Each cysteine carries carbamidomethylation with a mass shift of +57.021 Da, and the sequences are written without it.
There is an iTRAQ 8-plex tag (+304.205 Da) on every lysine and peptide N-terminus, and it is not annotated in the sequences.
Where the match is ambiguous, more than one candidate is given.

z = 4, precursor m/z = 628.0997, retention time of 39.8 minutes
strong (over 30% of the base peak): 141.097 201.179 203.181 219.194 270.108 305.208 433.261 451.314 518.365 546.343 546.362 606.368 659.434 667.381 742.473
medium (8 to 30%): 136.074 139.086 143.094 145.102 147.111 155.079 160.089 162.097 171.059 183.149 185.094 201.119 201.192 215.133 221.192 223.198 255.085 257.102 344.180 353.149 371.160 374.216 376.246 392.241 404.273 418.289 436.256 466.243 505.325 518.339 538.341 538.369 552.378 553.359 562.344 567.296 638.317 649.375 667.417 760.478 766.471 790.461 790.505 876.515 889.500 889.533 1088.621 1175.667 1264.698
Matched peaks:
  451.31 y1 +K
  538.34 y2 +S
  667.38 y3 +E
  766.47 y4 +V
  376.25 b1 +A
  433.26 b2 +G
  546.36 b3 +L
  659.43 b4 +L
  760.48 b5 +T
  889.53 b6 +E
  1088.62 b8 +QA
  649.38 y3-H2O
  742.47 b5-H2O
  518.37 a3
  270.11 internal PGD
  344.18 internal LTE
  305.21 whole tag
Potential peptides:
  AGLLTEQAPGDTLTAVESK - 99%
Calculated monoisotopic mass: 2508.3897 Da; Share of listed intensity explained: 35%; Protein: Vacuolar protein sorting-associated protein 33B (Vps33b, P59016); Protein positions: 440-458; Neutral mass: 2508.370 Da; Order taken from the database: Q7-A8, P9-A15

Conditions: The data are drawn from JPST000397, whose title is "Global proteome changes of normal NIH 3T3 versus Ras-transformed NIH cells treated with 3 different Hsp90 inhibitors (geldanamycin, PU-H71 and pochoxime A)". Sample source (organism): Mus musculus. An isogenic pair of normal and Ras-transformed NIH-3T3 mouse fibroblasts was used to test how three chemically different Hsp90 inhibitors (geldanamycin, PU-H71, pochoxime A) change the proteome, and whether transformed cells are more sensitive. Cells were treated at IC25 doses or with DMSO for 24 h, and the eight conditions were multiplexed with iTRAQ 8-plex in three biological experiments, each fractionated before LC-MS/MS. Experimental condition: material: cultured fibroblast cells; time: 24 h treatment; medium: DMEM with 10% fetal bovine serum; mixed in run: normal NIH-3T3 and Ras-transformed NIH-3T3 cells treated with vehicle (DMSO), geldanamycin, PU-H71 or pochoxime A. The proteins underwent trypsin digestion. Analysis was carried out on TripleTOF 5600.